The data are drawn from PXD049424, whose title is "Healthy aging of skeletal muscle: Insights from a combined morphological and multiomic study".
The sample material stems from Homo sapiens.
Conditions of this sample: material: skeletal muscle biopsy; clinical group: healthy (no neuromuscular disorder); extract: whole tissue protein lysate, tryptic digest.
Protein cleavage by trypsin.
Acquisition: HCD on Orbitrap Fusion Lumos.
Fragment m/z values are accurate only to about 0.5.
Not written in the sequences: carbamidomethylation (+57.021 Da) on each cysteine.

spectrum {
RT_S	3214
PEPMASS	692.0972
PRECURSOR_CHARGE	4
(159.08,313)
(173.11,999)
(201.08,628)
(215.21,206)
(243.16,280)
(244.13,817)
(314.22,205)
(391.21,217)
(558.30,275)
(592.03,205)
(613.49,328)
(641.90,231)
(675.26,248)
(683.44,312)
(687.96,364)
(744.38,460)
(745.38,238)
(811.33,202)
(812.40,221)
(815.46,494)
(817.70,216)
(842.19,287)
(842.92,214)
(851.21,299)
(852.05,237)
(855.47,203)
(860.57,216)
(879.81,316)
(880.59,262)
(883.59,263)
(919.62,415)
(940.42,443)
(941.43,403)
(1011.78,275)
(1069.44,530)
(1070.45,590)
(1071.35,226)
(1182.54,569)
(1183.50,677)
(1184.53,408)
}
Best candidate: no confident match